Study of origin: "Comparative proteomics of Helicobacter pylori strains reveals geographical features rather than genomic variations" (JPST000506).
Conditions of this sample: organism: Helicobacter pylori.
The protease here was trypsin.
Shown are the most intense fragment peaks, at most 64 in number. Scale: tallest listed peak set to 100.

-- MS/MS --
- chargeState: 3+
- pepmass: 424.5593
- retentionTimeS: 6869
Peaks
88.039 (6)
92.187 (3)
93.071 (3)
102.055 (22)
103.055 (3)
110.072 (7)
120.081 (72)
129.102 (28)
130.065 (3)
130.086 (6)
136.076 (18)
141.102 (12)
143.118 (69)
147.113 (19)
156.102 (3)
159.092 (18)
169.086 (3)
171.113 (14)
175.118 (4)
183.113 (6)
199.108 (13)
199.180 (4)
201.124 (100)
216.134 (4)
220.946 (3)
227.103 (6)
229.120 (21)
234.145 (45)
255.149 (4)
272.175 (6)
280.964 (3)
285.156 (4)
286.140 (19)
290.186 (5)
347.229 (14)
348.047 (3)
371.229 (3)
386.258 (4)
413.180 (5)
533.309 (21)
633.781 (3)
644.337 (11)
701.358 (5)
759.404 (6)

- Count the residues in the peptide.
  It contains 11 residues.

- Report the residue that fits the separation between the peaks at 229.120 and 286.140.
  Gap 57.020: glycine (G), residue mass 57.021.

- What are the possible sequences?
  * DLGINPEWISK: firm, 99%

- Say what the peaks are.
    88.039 a1
  102.055 imm(E)
  129.102 y1-H2O
  130.086 y1-NH3
  143.118 internal LG-CO
  147.113 y1
  159.092 imm(W)
  171.113 internal LG
  199.108 internal PE-CO
  201.124 a2
  216.134 y2-H2O
  227.103 internal PE
  229.120 b2
  234.145 y2
  285.156 internal GIN
  286.140 b3
  347.229 y3
  413.180 internal PEW
  533.309 y4
  644.337 y5-H2O
  759.404 y6

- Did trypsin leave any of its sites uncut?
  None were missed.

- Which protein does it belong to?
  Cytotoxicity-associated immunodominant antigen (cagA, P80200, Helicobacter pylori), residues 728 to 738 (shared; other genes: 13).

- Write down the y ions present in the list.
  y1, y2, y3, y4 and y6.